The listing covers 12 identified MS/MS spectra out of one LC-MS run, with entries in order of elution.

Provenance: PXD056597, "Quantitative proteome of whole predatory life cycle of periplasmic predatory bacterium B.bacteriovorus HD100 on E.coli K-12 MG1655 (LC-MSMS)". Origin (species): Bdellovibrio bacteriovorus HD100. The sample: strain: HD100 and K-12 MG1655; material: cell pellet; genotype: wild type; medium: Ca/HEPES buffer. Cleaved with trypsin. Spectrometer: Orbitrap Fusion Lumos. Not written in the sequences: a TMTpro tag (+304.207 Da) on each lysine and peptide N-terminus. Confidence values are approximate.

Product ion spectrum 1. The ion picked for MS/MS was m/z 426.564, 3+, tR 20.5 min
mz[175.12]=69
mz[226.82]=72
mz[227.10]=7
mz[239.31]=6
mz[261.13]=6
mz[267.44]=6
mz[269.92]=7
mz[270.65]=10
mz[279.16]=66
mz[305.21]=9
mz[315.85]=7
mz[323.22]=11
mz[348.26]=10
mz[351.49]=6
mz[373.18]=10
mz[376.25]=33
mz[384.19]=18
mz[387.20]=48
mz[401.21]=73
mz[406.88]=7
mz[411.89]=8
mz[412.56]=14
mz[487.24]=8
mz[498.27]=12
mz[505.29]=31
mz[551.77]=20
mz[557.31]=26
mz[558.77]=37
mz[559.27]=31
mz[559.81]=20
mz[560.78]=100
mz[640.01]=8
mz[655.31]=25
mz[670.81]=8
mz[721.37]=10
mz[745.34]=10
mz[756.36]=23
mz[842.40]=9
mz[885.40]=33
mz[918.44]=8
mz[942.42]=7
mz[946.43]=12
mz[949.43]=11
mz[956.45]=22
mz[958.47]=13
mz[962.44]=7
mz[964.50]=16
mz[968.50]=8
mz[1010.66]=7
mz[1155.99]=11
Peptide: AETDRPER
Confidence in the match: 0.99
Modifications: only the fixed ones
Monoisotopic mass: 1276.6696 Da
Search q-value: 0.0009
From protein: ATP-dependent RNA helicase (deaD, Q6MN50)
Order not shown by the fragments: T3-D4, P6-E7
Peaks accounted for: 175.12 y1 | 401.21 y3 | 557.31 y4 | 279.16 y4++ | 387.20 y6++ | 376.25 b1 | 505.29 b2 | 721.37 b4 | 384.19 y3-NH3 | 270.65 y4-NH3++ | 655.31 y5-NH3 | 756.36 y6-NH3 | 885.40 y7-NH3 | 348.26 a1 | 227.10 int PE | 373.18 int TDR | 305.21 tag ion

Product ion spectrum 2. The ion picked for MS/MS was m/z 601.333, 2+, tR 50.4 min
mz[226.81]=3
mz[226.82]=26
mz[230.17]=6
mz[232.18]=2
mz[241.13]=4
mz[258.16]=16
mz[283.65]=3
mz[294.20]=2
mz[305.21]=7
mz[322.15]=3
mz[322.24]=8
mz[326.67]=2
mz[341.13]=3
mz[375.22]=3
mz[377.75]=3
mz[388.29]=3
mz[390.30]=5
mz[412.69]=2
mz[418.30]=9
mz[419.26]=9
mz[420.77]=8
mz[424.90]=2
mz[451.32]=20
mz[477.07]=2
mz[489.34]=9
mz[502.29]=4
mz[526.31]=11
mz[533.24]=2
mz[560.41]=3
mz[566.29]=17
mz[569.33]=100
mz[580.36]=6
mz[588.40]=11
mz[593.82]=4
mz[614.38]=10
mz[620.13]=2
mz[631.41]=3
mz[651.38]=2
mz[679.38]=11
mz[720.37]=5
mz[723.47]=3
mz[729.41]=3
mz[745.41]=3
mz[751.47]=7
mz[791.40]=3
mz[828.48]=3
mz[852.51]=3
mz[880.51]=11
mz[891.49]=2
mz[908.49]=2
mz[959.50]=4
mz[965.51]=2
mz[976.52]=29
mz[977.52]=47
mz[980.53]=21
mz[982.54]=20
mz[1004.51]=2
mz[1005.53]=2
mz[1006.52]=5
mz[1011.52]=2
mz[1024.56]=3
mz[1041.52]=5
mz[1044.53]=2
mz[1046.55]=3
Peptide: IAVYEM(ox)R
Confidence in the match: 0.90
Modifications: oxidation on M6
Monoisotopic mass: 1200.6497 Da
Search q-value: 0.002
From protein: Transcription antitermination protein NusB (nusB, Q6MNX9)
Order not shown by the fragments: M6-R7
Peaks accounted for: 322.15 y2 | 418.30 b1 | 489.34 b2 | 588.40 b3 | 751.47 b4 | 880.51 b5 | 258.16 y2-CH4SO | 720.37 y6-CH4SO | 390.30 a1 | 560.41 a3 | 723.47 a4 | 852.51 a5 | 569.33 precursor-CH4SO++ | 305.21 tag ion

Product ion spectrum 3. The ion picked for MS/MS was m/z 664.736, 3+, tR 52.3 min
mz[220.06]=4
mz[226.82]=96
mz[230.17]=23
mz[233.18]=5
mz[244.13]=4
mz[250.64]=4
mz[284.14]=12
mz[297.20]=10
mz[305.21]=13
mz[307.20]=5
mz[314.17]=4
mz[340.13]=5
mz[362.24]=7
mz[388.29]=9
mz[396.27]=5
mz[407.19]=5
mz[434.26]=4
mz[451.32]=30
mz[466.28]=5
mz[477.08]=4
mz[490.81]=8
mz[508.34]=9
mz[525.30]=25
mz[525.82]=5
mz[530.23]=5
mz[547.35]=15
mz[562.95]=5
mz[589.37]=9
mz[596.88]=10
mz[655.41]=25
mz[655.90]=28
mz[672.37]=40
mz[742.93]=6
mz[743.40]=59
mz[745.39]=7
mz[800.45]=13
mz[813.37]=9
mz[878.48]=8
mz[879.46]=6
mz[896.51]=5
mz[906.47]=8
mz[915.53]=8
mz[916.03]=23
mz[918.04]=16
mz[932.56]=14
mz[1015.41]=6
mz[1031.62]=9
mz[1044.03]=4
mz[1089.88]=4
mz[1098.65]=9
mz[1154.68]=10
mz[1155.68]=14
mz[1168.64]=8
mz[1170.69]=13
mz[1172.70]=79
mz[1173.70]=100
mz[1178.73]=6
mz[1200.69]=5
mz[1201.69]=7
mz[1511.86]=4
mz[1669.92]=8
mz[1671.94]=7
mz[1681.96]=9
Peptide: ENKIVYEGK
Confidence in the match: 0.90
Modifications: only the fixed ones
Monoisotopic mass: 1991.1873 Da
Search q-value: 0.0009
From protein: Translation initiation factor IF-2 (infB, Q6MMS6)
Order not shown by the fragments: N2-K3, Y6-E7
Peaks accounted for: 451.32 y1 | 508.34 y2 | 800.45 y4 | 434.26 b1 | 490.81 b3++ | 547.35 b4++ | 596.88 b5++ | 742.93 b7++ | 305.21 tag ion

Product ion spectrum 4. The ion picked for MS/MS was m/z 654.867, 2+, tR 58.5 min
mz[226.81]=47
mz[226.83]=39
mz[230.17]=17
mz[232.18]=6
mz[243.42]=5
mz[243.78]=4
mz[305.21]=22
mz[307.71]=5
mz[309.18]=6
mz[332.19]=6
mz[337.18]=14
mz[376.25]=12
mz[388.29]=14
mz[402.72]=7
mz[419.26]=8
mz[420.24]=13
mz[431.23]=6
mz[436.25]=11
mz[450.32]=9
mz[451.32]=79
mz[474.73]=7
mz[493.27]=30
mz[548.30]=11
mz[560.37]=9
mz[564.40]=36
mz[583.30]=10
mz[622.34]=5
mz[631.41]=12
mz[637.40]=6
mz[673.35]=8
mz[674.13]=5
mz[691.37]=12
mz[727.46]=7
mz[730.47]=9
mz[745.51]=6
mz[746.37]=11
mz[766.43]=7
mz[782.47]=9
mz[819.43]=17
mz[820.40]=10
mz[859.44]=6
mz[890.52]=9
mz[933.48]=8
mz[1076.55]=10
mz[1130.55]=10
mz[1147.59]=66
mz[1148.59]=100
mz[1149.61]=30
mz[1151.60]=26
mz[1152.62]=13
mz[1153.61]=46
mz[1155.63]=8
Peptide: ALAAVGSMER
Confidence in the match: 0.90
Modifications: only the fixed ones
Monoisotopic mass: 1307.7192 Da
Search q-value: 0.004
From protein: AgmX/PglI C-terminal domain-containing protein (Bd1476, Q6MMZ3)
Order not shown by the fragments: G6-R10
Peaks accounted for: 820.40 y8 | 933.48 y9 | 376.25 b1 | 560.37 b3 | 631.41 b4 | 730.47 b5 | 305.21 tag ion

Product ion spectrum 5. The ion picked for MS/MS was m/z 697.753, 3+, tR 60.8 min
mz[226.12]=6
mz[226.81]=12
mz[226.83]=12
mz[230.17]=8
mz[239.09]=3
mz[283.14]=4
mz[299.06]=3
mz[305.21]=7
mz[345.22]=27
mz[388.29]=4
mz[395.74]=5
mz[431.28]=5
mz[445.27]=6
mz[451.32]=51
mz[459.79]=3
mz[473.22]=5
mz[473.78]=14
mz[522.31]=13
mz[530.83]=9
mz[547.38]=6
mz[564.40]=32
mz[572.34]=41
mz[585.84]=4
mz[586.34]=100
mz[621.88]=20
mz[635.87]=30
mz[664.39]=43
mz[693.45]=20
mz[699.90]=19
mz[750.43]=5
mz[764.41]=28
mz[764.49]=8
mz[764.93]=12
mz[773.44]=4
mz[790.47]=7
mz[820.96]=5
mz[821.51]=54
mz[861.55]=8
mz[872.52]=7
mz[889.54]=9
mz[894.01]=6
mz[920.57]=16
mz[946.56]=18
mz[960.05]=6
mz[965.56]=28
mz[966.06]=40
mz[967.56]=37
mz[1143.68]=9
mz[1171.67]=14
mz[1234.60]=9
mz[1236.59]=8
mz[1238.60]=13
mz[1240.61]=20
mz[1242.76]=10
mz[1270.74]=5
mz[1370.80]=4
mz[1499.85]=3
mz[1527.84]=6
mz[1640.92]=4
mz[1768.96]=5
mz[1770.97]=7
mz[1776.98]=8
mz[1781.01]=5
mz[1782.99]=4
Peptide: RIDTVGPQVGAELK
Confidence in the match: 0.99
Modifications: only the fixed ones
Monoisotopic mass: 2090.2345 Da
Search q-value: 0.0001
From protein: Protein-export membrane protein SecF (secF, Q6MKZ3)
Order not shown by the fragments: R1-D3
Peaks accounted for: 451.32 y1 | 564.40 y2 | 693.45 y3 | 764.49 y4 | 821.51 y5 | 920.57 y6 | 345.22 b3++ | 790.47 b4 | 395.74 b4++ | 889.54 b5 | 445.27 b5++ | 946.56 b6 | 473.78 b6++ | 522.31 b7++ | 1171.67 b8 | 586.34 b8++ | 1270.74 b9 | 635.87 b9++ | 664.39 b10++ | 699.90 b11++ | 1527.84 b12 | 1640.92 b13 | 820.96 b13++ | 750.43 y12-H2O++ | 773.44 b4-NH3 | 872.52 b5-NH3 | 861.55 a5 | 1143.68 a8 | 1499.85 a12 | 226.12 int PQ | 283.14 int GPQ | 305.21 tag ion

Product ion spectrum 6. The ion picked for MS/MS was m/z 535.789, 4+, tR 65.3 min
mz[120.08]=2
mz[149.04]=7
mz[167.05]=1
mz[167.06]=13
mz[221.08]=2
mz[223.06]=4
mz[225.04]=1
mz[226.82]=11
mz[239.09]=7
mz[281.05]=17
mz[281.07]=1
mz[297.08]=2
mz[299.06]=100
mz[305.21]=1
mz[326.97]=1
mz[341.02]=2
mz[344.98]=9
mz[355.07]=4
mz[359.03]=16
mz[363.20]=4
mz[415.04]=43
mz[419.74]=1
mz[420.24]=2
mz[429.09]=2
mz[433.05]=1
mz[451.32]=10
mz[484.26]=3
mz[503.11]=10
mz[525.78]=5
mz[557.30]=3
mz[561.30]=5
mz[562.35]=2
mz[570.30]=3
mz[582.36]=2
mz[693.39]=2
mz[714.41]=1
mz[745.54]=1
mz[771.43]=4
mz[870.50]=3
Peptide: DHPAIETAFANSMK
Confidence in the match: 0.90
Modifications: only the fixed ones
Monoisotopic mass: 2139.1280 Da
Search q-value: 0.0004
From protein: Large ribosomal subunit protein uL10 (rplJ, Q6MJ05)
Order not shown by the fragments: P3-A4, T7-A8, F9-S12
Peaks accounted for: 451.32 y1 | 582.36 y2 | 420.24 b1 | 557.30 b2 | 363.20 b4++ | 419.74 b5++ | 484.26 b6++ | 570.30 b8++ | 525.78 b7-H2O++ | 561.30 b8-H2O++ | 120.08 imm(F) | 305.21 tag ion

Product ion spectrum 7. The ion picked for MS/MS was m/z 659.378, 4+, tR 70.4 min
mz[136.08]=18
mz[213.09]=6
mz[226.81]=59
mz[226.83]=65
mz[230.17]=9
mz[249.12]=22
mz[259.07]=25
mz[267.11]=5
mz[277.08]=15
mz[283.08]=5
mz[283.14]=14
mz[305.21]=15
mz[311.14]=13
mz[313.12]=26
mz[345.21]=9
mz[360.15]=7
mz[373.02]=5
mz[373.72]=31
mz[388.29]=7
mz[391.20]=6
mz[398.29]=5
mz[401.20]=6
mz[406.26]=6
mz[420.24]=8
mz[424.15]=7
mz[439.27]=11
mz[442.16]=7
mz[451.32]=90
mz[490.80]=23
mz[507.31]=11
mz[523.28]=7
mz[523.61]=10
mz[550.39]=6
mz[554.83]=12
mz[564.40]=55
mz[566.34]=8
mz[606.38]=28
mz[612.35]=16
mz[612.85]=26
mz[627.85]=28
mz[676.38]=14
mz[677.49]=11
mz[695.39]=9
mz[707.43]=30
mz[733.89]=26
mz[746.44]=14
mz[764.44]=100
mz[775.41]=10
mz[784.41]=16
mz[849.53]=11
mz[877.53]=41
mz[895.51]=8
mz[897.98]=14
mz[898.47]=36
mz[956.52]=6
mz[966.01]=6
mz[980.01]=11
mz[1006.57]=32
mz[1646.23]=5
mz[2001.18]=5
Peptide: DQKQDQDTLNYLIK
Confidence in the match: 0.99
Modifications: only the fixed ones
Monoisotopic mass: 2633.4846 Da
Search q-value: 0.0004
From protein: Putative integral membrane protein containing HD domain (Bd2421, Q6MKH2)
Order not shown by the fragments: Q2-K3, L9-N10
Peaks accounted for: 451.32 y1 | 564.40 y2 | 677.49 y3 | 420.24 b1 | 490.80 b3++ | 554.83 b4++ | 612.35 b5++ | 676.38 b6++ | 733.89 b7++ | 784.41 b8++ | 897.98 b10++ | 775.41 b8-H2O++ | 391.20 int LNY | 136.08 imm(Y) | 305.21 tag ion

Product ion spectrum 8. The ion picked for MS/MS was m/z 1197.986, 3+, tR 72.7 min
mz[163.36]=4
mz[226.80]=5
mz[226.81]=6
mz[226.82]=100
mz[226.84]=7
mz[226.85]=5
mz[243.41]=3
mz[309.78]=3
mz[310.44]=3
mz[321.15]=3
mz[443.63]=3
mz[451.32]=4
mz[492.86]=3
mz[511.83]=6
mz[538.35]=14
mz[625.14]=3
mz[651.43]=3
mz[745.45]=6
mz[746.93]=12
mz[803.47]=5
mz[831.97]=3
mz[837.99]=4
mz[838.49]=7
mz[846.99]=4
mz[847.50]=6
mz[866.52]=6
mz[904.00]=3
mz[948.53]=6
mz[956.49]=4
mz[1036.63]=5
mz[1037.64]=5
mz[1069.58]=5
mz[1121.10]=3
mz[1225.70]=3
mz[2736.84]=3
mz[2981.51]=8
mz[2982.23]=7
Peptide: KVADLNNEISMASEEQSTGISQISK
Confidence in the match: 0.90
Modifications: only the fixed ones
Monoisotopic mass: 3590.9283 Da
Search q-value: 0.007
From protein: Methyl-accepting chemotaxis protein (mcp, Q6MNZ1)
Order not shown by the fragments: K1-D4, L5-E8, M11-T18, G19-I20, S21-Q22
Peaks accounted for: 451.32 y1 | 538.35 y2 | 651.43 y3 | 866.52 y5 | 1036.63 y7 | 511.83 b4++ | 746.93 b8++ | 803.47 b9++ | 846.99 b10++ | 837.99 b10-H2O++ | 904.00 b11-NH3++ | 838.49 b10-H2O++ isotope | 847.50 b10++ isotope | 1037.64 y7 isotope

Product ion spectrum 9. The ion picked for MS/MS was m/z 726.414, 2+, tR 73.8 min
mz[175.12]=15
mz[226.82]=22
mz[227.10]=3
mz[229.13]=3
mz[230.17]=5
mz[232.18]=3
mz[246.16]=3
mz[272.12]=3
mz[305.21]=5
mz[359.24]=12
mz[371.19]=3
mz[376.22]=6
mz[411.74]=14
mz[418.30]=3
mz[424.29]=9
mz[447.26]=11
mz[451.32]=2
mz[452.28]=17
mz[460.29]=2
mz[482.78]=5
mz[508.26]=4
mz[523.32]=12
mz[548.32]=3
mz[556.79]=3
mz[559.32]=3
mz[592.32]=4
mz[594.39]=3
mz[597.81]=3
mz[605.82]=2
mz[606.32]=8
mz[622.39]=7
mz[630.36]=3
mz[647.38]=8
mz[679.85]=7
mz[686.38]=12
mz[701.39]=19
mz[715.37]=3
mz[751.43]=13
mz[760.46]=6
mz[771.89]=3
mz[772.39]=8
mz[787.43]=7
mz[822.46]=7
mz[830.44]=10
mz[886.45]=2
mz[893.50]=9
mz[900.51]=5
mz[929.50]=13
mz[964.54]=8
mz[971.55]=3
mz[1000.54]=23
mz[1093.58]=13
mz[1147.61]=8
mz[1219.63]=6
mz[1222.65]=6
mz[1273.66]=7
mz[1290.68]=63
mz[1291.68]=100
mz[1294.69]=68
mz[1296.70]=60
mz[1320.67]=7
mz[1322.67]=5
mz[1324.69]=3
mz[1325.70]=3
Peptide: FAVEAAAEIAR
Confidence in the match: 0.99
Modifications: only the fixed ones
Monoisotopic mass: 1450.8105 Da
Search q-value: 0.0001
From protein: Fumarate hydratase class II (fumC, Q6MNE0)
Order not shown by the fragments: none
Peaks accounted for: 175.12 y1 | 246.16 y2 | 359.24 y3 | 559.32 y5 | 630.36 y6 | 701.39 y7 | 830.44 y8 | 929.50 y9 | 1000.54 y10 | 452.28 b1 | 523.32 b2 | 622.39 b3 | 751.43 b4 | 822.46 b5 | 893.50 b6 | 964.54 b7 | 1093.58 b8 | 229.13 y2-NH3 | 424.29 a1 | 594.39 a3 | 272.12 int EAA | 371.19 int AVEA | 305.21 tag ion
Apparently also in the isolation window: NHDTGVSPVFAGGVEYAITPEIATR [z=4] - 460.29 y4 | 686.38 y6 | 772.39 b4 | 787.43 y7 | 900.51 y8 | 971.55 y9

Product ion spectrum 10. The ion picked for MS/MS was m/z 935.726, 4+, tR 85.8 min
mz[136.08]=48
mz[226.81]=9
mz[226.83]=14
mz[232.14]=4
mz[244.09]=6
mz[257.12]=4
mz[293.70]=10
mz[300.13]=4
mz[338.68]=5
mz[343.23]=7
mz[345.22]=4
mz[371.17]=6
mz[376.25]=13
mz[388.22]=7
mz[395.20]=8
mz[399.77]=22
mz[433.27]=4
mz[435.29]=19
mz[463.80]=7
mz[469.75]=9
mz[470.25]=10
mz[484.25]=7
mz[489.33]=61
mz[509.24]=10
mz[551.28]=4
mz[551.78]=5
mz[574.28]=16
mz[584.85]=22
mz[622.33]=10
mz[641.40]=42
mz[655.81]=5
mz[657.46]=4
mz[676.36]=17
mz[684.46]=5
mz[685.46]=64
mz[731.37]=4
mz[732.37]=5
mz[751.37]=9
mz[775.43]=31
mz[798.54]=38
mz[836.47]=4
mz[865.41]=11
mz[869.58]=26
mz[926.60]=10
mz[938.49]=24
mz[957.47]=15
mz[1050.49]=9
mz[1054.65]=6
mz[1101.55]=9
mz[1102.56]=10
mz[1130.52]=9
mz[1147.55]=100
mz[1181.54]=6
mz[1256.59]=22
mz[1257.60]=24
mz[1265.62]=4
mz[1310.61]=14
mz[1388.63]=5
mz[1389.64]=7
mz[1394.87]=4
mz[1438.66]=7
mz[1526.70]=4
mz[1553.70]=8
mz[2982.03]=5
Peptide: AIPVIAGQNLIEQGTYDVDQYPNANELNYGR
Confidence in the match: 0.99
Modifications: only the fixed ones
Monoisotopic mass: 3738.8814 Da
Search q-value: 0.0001
From protein: YkuD domain-containing protein (Bd1176, Q6MNR2)
Order not shown by the fragments: P3-V4, N9-I11, E12-V18, N23-A24, G30-R31
Peaks accounted for: 232.14 y2 | 395.20 y3 | 509.24 y4 | 622.33 y5 | 751.37 y6 | 865.41 y7 | 1050.49 y9 | 1147.55 y10 | 574.28 y10++ | 1310.61 y11 | 655.81 y11++ | 1438.66 y12 | 1553.70 y13 | 376.25 b1 | 489.33 b2 | 685.46 b4 | 798.54 b5 | 869.58 b6 | 926.60 b7 | 1054.65 b8 | 1394.87 b11 | 1130.52 y10-NH3 | 657.46 a4 | 244.09 int DQ | 257.12 int AGQ | 300.13 int GQN | 371.17 int AGQN | 136.08 imm(Y)
Apparently also in the isolation window: QENVYYYITTLNENYHMPAMPEGAEEGIR [z=4] - 345.22 y3 | 676.36 b3 | 731.37 y7 | 775.43 b4 | 938.49 b5 | 957.47 y9 | 1101.55 b6 | 1256.59 y12

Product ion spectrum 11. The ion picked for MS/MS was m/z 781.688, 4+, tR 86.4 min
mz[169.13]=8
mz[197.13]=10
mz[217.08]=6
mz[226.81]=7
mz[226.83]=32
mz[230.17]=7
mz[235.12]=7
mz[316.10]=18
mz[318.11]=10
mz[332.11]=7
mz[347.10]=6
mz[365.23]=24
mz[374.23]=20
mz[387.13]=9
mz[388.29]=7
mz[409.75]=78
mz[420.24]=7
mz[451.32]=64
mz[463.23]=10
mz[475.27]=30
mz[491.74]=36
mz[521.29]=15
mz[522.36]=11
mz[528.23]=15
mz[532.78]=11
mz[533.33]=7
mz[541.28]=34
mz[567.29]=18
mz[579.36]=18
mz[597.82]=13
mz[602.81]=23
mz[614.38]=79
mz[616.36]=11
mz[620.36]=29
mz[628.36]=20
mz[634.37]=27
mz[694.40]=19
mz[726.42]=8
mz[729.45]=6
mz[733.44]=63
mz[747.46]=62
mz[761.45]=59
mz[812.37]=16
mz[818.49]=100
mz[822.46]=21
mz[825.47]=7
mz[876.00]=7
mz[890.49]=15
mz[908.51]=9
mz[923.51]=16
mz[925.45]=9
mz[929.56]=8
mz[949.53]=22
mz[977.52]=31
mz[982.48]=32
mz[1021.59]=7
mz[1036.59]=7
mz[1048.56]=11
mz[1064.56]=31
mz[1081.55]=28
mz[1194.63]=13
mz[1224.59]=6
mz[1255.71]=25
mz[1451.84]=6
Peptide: TDVLPVTDDLTPTPVPHLDLTPPPIR
Confidence in the match: 0.90
Modifications: only the fixed ones
Monoisotopic mass: 3122.7188 Da
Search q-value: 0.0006
From protein: Uncharacterized protein (Bd3119, Q6MIN4)
Order not shown by the fragments: T1-D2, P5-V6, T7-L10, P12-T13, P14-V15, P16-H17, D19-T21, P22-R26
Peaks accounted for: 579.36 y5 | 908.51 y8 | 1021.59 y9 | 1255.71 y11 | 628.36 y11++ | 1451.84 y13 | 726.42 y13++ | 825.47 y15++ | 876.00 y16++ | 521.29 b2 | 620.36 b3 | 733.44 b4 | 929.56 b6

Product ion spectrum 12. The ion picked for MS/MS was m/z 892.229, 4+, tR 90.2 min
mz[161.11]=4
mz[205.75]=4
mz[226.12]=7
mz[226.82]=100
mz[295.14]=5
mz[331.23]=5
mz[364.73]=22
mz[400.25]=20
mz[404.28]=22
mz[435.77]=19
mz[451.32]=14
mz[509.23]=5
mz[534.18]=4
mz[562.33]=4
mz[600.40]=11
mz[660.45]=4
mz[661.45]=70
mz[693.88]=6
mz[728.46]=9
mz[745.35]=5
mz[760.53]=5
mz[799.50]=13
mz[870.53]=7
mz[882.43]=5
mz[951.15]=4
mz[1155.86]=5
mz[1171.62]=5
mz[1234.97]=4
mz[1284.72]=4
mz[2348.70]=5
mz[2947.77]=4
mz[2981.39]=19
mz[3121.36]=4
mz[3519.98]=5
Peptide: VPVAGAAEDGITSFDPQSVMEGTELVPLK
Confidence in the match: 0.90
Modifications: only the fixed ones
Monoisotopic mass: 3564.8882 Da
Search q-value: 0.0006
From protein: Putative 2-nitropropane dioxygenase (Bd1705, Q6MMD1)
Order not shown by the fragments: P2-V3, A4-G5, E8-G10, T12-L25, P27-L28
Peaks accounted for: 451.32 y1 | 661.45 y3 | 331.23 y3++ | 760.53 y4 | 404.28 b1 | 600.40 b3 | 728.46 b5 | 799.50 b6 | 870.53 b7 | 1171.62 b10 | 1284.72 b11